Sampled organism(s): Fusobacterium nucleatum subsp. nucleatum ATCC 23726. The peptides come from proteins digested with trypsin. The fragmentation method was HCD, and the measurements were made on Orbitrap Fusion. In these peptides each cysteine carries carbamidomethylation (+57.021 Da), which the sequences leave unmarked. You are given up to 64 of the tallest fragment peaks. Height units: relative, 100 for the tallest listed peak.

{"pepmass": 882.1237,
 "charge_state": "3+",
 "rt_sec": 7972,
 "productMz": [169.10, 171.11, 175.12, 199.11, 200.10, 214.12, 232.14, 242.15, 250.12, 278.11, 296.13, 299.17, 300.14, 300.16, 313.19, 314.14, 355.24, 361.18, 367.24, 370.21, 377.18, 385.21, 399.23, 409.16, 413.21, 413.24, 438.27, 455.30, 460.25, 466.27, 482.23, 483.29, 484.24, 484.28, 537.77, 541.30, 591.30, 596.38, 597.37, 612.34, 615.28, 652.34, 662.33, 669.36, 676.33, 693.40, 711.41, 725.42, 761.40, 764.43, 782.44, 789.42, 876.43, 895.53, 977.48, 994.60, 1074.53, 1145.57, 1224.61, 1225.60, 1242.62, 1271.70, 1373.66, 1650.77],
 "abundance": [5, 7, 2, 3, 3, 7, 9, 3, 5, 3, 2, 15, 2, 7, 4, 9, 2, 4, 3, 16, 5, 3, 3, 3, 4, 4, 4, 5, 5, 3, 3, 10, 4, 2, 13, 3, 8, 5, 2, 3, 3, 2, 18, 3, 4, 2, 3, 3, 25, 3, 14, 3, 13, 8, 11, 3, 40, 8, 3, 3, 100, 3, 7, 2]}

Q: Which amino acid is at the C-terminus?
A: R, arginine.

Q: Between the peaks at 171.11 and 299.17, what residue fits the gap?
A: Gap: 128.06 | Match: glutamine (Q) | Residue mass: 128.06

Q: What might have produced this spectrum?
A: GIQALLDAIVNYMPAPTDVAMVEGR
Match confidence: very high

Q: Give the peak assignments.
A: 169.10 = internal-PA | 171.11 = b2 | 175.12 = y1 | 199.11 = internal-PT | 200.10 = internal-QA | 214.12 = internal-VN | 232.14 = y2 | 242.15 = internal-IQ | 250.12 = internal-NY-CO | 278.11 = internal-NY | 296.13 = internal-PTD-H2O | 299.17 = b3 | 300.14 = internal-MPA | 300.16 = internal-LDA | 313.19 = internal-IQA | 314.14 = internal-PTD | 361.18 = y3 | 370.21 = b4 | 377.18 = internal-VNY | 399.23 = internal-DAIV | 409.16 = internal-NYM | 413.21 = internal-PTDV | 413.24 = internal-ALLD | 455.30 = a5 | 460.25 = y4 | 466.27 = b5-NH3 | 482.23 = internal-PAPTD | 483.29 = b5 | 484.24 = internal-PTDVA | 537.77 = y10 2+ | 591.30 = y5 | 596.38 = b6 | 615.28 = internal-PTDVAM | 662.33 = y6 | 693.40 = b7-H2O | 711.41 = b7 | 761.40 = y7 | 764.43 = b8-H2O | 782.44 = b8 | 876.43 = y8 | 895.53 = b9 | 977.48 = y9 | 994.60 = b10 | 1074.53 = y10 | 1145.57 = y11 | 1224.61 = y12-H2O | 1225.60 = y12-NH3 | 1242.62 = y12 | 1271.70 = b12 | 1373.66 = y13 | 1650.77 = y15

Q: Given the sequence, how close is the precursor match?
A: Theory gives m/z 882.1206; the error is then +3.5 ppm.